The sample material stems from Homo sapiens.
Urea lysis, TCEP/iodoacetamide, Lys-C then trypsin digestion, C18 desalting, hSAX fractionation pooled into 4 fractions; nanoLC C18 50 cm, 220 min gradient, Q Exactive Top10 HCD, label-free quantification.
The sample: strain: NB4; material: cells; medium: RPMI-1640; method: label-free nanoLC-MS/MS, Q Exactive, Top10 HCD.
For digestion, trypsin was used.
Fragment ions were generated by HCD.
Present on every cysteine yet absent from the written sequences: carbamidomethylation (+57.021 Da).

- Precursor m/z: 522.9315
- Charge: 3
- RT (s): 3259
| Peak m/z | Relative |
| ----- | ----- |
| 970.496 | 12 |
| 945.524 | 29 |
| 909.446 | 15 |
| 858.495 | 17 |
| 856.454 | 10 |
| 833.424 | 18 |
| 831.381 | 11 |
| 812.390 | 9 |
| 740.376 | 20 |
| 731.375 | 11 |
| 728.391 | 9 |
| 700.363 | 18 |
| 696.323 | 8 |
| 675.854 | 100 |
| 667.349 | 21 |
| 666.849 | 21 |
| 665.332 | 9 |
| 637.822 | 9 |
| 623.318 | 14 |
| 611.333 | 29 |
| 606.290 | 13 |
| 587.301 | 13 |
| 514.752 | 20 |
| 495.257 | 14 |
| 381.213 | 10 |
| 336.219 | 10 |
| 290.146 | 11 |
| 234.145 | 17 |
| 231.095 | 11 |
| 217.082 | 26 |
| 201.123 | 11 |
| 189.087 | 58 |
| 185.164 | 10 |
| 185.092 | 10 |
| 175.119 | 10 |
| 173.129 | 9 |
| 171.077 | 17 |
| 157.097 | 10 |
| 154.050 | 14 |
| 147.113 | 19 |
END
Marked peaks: 147.11 [y1 +K], 234.15 [y2 +S], 381.21 [y3 +F], 495.26 [y4 +N], 623.32 [y5 +Q], 611.33 [y10^2], 675.85 [y11^2 +E], 740.38 [y12^2 +E], 217.08 [b2 +SE], 831.38 [b7], 606.29 [y5-NH3], 666.85 [y11-H2O^2], 731.38 [y12-H2O^2], 189.09 [a2], 173.13 [internal LS-CO], 201.12 [internal LS], 667.35 [y11-H2O^2 isotope]
Top hit: SEEERLSIQNFSK
Conf.: near certain
Monoisotopic mass: 1565.7686 Da; Intensity explained: 57%; Protein: Retinoblastoma-associated protein (RB1, P06400); Species: Homo sapiens; Measured neutral mass: 1565.773 Da